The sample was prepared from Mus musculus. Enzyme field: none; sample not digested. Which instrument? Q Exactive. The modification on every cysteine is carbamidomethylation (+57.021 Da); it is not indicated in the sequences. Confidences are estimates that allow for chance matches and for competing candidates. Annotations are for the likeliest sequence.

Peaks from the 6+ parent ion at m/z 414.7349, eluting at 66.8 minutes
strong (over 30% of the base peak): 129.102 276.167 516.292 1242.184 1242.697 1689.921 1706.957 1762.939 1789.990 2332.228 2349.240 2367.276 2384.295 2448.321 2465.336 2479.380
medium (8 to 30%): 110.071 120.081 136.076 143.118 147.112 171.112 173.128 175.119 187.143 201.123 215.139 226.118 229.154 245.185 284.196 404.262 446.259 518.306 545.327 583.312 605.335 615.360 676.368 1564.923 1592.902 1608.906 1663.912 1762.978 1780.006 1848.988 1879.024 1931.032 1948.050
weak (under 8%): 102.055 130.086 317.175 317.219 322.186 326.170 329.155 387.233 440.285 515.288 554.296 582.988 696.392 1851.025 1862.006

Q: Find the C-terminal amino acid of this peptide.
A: Arginine, R.

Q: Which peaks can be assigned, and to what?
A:
| m/z | ion |
|---|---|
| 136.076 | imm. Y |
| 175.119 | y1 |
| 276.167 | y2 |
| 387.233 | y3-NH3 |
| 404.262 | y3 |
| 518.306 | y4 |
| 605.335 | y5 |
| 615.360 | b9++ |
| 676.368 | y6 |
| 1242.184 | parent++ |
| 1242.697 | parent++ 13C |
| 1564.923 | a12 |
| 1592.902 | b12 |
| 1689.921 | b13-NH3 |
| 1706.957 | b13 |
| 1789.990 | b14-H2O |
| 1862.006 | b15-NH3 |
| 1879.024 | b15 |
| 1948.050 | b16-H2O |
| 2367.276 | y19-NH3 |
| 2384.295 | y19 |

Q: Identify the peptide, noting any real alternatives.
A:
* VQRLTYRRRLSYNTASNKTR (prob. 0.99)

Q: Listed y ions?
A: y1, y2, y3, y4, y5, y6 and y19.